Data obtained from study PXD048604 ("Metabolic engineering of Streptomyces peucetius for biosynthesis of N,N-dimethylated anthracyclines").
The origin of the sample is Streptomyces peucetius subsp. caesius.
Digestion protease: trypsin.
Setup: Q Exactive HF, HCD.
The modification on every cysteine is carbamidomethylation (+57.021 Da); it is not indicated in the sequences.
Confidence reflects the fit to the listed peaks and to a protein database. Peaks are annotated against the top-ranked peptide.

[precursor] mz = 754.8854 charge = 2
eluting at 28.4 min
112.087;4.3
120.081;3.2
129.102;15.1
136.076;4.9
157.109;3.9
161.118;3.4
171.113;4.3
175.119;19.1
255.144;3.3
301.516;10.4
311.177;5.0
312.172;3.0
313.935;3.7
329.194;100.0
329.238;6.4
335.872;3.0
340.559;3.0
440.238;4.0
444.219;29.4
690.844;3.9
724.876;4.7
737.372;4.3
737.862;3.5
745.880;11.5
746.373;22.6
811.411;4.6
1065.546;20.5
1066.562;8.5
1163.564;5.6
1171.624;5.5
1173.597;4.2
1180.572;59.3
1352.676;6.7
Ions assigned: {"175.119": "y1 +R", "329.194": "y3 +GP", "444.219": "y4 +D", "690.844": "y12++", "1065.546": "b9", "1180.572": "b10 +D", "157.109": "y1-H2O", "255.144": "y2-NH3", "811.411": "y7-NH3", "745.880": "precursor-H2O++", "746.373": "precursor-NH3++", "112.087": "immonium R-NH3", "120.081": "immonium F", "136.076": "immonium Y"}
Leading candidate: KGYGQFIRDDGPR, highly likely, 90%
Formula: C66H101N21O20
Precursor error: +2.0 ppm
Backbone bonds with an ion: 4 of 12
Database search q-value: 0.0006
Protein: Phospho-N-acetylmuramoyl-pentapeptide-transferase (mraY, A0ABY6I3R7)
Protein positions: 29-41
Precursor neutral mass: 1507.756 Da
Order taken from the database: G2-D9, G11-P12